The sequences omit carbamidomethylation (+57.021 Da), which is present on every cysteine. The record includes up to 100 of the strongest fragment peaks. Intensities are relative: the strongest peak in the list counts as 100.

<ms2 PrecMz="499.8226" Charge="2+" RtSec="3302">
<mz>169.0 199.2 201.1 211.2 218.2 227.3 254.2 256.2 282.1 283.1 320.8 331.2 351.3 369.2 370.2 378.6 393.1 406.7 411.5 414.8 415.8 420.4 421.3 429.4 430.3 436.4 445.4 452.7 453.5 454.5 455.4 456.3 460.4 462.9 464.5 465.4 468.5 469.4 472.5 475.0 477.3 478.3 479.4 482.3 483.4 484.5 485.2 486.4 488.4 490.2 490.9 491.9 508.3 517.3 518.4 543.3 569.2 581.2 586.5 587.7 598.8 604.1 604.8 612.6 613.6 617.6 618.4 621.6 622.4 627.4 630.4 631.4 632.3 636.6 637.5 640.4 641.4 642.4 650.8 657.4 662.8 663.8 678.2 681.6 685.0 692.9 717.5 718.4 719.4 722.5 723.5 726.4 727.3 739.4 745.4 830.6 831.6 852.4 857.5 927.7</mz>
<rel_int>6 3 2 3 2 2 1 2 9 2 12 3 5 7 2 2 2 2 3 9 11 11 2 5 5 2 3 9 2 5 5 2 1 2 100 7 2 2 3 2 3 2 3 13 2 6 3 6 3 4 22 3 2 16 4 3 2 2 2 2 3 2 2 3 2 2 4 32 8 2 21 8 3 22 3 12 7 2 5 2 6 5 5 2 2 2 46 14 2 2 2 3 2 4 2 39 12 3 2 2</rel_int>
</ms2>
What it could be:
  APLSISVLAK (confident, 99%)
Calculated monoisotopic mass: 997.6172 Da | Mass error: +13.5 ppm | Bond coverage: 8 of 9 | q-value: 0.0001 | Measured neutral mass: 997.631 Da
Peak annotations: {"y9 2+": 464.5, "y7": 717.5, "y8": 830.6, "prec-H2O 2+": 490.9, "y6": 630.4, "y5": 517.3, "y7 M+1": 718.4, "b5": 482.3, "y8 M+1": 831.6, "a7": 640.4, "y8 2+": 415.8, "b3": 282.1, "y6 M+1": 631.4, "b4": 369.2, "b2": 169.0, "b4-H2O": 351.3, "y4": 430.3, "y5 M+1": 518.4, "y3": 331.2, "b9": 852.4, "y9": 927.7, "b4 M+1": 370.2, "b5 M+1": 483.4}

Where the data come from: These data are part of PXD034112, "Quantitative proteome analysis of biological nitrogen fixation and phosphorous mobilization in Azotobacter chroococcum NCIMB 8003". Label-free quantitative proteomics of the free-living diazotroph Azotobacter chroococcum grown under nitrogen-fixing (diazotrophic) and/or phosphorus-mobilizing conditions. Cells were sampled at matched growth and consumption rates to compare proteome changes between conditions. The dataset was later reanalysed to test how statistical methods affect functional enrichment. Conditions of this sample: organism: Azotobacter chroococcum; strain: NCIMB 8003; material: cells. The proteins underwent trypsin digestion. MS2 spectra: CID, acquired on Orbitrap Fusion. Fragments were measured at unit resolution, so match them within 0.5 m/z.